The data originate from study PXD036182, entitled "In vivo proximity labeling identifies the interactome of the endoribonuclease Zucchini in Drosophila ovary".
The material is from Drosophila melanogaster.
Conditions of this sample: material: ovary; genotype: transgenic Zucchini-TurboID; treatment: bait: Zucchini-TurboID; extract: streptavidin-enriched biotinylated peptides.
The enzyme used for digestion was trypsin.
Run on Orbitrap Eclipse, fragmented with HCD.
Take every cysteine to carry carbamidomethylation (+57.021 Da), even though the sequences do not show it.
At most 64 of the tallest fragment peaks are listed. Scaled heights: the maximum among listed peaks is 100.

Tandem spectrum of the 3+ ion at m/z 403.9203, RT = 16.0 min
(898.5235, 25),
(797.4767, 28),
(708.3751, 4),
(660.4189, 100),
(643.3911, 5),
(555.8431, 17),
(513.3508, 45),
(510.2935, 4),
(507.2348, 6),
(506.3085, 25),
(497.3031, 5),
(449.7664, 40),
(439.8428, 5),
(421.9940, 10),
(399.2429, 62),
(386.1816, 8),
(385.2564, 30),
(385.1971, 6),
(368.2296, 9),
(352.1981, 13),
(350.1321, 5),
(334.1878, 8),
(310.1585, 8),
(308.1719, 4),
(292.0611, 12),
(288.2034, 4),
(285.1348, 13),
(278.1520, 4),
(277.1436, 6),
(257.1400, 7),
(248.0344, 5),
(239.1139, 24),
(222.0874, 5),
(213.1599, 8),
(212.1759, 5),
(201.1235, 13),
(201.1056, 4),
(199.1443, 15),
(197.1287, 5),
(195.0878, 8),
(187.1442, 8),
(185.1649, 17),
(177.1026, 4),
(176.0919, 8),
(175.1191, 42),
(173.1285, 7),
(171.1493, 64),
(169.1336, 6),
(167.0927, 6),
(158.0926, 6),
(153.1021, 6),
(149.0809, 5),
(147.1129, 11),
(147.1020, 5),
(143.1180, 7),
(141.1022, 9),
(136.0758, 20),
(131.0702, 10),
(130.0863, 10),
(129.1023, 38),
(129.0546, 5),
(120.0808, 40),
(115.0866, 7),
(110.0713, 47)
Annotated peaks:
| m/z | ion |
|---|---|
| 175.12 | y1+ |
| 288.20 | y2+ |
| 385.26 | y3+ |
| 513.35 | y4+ |
| 660.42 | y5+ |
| 797.48 | y6+ |
| 399.24 | y6++ |
| 898.52 | y7+ |
| 449.77 | y7++ |
| 506.31 | y8++ |
| 555.84 | y9++ |
| 199.14 | b2+ |
| 158.09 | y1-NH3+ |
| 368.23 | y3-NH3+ |
| 643.39 | y5-NH3+ |
| 497.30 | y8-H2O++ |
| 171.15 | a2+ |
| 185.16 | internal VI-CO |
| 213.16 | internal VI |
| 239.11 | internal TH |
| 257.14 | internal HF-CO |
| 285.13 | internal HF |
| 334.19 | internal ITH-H2O |
| 352.20 | internal ITH |
| 386.18 | internal THF |
| 110.07 | imm(H) |
| 120.08 | imm(F) |
Hits:
* VVITHFKPIR (prob. 99%)
Formula: C58H96N16O12; Monoisotopic mass: 1208.7394 Da; Error: -0.2 ppm; Backbone bonds with an ion: 9 of 9; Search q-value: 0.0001; Protein match: Ribosome biogenesis protein BOP1 homolog (CG5033, Q7K0Y1); Organism: Drosophila melanogaster; Observed mass: 1208.739 Da